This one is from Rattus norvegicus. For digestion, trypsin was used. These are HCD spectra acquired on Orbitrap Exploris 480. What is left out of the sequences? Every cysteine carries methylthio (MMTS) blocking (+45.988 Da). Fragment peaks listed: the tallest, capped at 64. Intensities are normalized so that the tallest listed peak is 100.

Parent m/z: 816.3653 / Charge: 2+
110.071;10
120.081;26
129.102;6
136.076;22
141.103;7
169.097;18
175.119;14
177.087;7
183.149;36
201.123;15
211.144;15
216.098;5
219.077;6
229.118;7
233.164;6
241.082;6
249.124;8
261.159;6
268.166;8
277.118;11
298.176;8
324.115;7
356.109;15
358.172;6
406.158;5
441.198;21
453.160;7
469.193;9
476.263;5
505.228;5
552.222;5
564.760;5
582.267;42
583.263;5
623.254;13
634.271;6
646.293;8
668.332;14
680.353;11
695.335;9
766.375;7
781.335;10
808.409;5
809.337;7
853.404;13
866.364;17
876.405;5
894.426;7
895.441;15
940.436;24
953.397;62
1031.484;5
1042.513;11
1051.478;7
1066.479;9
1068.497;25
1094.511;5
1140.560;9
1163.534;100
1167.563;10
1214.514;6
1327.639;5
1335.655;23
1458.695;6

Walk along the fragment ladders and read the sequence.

For precursor m/z 816.3653 and charge 2+: neutral mass 1630.716 Da.

y ladder, starting at 19.018 for water plus a proton, read from the C-terminus:
y1 175.119: +156.101 = R
y2 324.115: +148.996 = C(+45.99)
y3 453.160: +129.045 = E
y4 552.222: +99.062 = V
y6 809.337: +257.115 = a mass that would fit A + W, or E + Q
y7 866.364: +57.027 = G
y8 953.397: +87.033 = S
y9 1066.479: +113.082 = L/I
y10 1163.534: +97.055 = P
Going from the last y ion to the whole peptide (MH+): 468.19 = an unread stretch

b series, N-terminal end first, starting from the mass of a proton (1.007):
b? 241.082: +240.075 = an unread stretch
b? 356.109: +115.027 = D
b? 469.193: +113.084 = L/I

The steps fix [240.075]DLPLSG[257.115]VECR, where a mass stands for residues that they leave open. Mass does not tell L from I, so L stands for either.

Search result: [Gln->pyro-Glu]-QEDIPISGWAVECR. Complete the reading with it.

- [Gln->pyro-Glu]-QE: calculated 240.075, observed 240.075
- WA: calculated 257.116, observed 257.115
Peptide mass: 1630.712 Da (calculated).

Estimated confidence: firm
Fragment matches: 175.12 is y1, 324.12 is y2, 453.16 is y3, 552.22 is y4, 809.34 is y6, 866.36 is y7, 953.40 is y8, 1066.48 is y9, 1163.53 is y10, 582.27 is y10^2+, 241.08 is b2, 356.11 is b3, 469.19 is b4, 441.20 is a4, 298.18 is internal PIS